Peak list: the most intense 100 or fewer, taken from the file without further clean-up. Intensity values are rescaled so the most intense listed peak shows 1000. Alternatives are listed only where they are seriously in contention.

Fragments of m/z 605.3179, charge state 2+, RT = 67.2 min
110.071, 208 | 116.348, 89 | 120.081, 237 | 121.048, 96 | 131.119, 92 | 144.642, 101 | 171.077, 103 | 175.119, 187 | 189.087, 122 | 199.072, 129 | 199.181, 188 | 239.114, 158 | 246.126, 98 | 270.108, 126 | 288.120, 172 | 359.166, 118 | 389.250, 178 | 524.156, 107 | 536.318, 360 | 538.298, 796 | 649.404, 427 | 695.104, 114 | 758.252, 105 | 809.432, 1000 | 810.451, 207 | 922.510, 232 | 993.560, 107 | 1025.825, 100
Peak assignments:
- 175.119: y1 +R
- 389.250: y3 +TL
- 536.318: y4 +F
- 649.404: y5 +L
- 809.432: y6 +C[Carbamidomethyl]
- 922.510: y7 +L
- 993.560: y8 +A
- 288.120: b3 +ESA
- 199.072: b2-H2O
- 270.108: b3-H2O
- 189.087: a2
- 120.081: immonium F
Candidate: ESALC[Carbamidomethyl]LFTLR (0.99)
Matched intensity: 55%
Residues whose order the peaks leave open: E1-S2, T8-L9

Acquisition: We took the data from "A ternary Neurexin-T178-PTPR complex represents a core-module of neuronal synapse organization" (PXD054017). The study covers Mus musculus and Rattus norvegicus. Sample details: genotype: T178B knockdown (shRNA); treatment: affinity purification with anti-PTPRS; method: Q Exactive HF-X, HCD top25. The peptides result from digestion with trypsin.